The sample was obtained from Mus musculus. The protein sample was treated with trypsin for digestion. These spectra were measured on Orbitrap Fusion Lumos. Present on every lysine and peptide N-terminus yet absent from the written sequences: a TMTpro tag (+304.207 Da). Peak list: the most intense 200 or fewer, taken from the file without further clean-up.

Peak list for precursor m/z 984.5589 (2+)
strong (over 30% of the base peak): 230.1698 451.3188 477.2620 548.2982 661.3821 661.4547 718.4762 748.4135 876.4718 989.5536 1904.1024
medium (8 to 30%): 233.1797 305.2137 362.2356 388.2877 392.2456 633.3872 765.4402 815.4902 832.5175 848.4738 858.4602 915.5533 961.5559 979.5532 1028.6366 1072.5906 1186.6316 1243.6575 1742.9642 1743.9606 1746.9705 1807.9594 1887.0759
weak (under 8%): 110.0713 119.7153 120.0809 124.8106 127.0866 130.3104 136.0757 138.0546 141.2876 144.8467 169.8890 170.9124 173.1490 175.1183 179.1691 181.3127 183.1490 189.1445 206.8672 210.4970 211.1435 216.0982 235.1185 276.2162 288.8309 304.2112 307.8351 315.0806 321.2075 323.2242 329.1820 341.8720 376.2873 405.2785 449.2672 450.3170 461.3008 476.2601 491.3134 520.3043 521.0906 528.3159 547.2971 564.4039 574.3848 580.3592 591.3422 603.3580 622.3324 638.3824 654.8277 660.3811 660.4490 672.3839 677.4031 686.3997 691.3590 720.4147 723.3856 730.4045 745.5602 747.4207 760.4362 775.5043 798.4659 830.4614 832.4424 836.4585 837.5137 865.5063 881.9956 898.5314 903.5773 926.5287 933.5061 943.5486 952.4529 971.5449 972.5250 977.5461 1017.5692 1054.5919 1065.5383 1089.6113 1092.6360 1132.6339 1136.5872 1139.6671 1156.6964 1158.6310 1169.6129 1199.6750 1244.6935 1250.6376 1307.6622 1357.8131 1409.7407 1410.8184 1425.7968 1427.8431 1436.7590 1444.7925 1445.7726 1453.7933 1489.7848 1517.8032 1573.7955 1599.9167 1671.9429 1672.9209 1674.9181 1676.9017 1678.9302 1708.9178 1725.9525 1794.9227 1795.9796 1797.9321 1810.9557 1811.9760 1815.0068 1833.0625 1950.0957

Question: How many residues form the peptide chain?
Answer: 13 amino acid residues.

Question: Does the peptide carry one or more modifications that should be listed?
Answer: Yes, the peptide has oxidation on M8.

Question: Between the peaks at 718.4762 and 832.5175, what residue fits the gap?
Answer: Between the peaks lies a gap of 114.0413, matching asparagine (N), for which the residue mass is 114.0429.

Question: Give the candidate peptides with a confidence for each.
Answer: GDALSQLM[Oxidation]NGPIK 99%

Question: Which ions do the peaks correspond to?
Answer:
m/z 451.3188: y1
m/z 564.4039: y2
m/z 661.4547: y3
m/z 718.4762: y4
m/z 832.5175: y5
m/z 979.5532: y6
m/z 1092.6360: y7
m/z 362.2356: b1
m/z 477.2620: b2
m/z 548.2982: b3
m/z 661.3821: b4
m/z 748.4135: b5
m/z 876.4718: b6
m/z 989.5536: b7
m/z 1136.5872: b8
m/z 1250.6376: b9
m/z 1307.6622: b10
m/z 1517.8032: b12
m/z 815.4902: y5-NH3
m/z 915.5533: y6-CH4SO
m/z 1028.6366: y7-CH4SO
m/z 1156.6964: y8-CH4SO
m/z 1427.8431: y11-CH4SO
m/z 730.4045: b5-H2O
m/z 858.4602: b6-H2O
m/z 971.5449: b7-H2O
m/z 972.5250: b7-NH3
m/z 1072.5906: b8-CH4SO
m/z 1186.6316: b9-CH4SO
m/z 1243.6575: b10-CH4SO
m/z 1453.7933: b12-CH4SO
m/z 449.2672: a2
m/z 520.3043: a3
m/z 633.3872: a4
m/z 720.4147: a5
m/z 848.4738: a6
m/z 961.5559: a7
m/z 183.1490: int(PI-CO)
m/z 211.1435: int(PI)
m/z 216.0982: int(SQ)
m/z 329.1820: int(LSQ)
m/z 305.2137: whole tag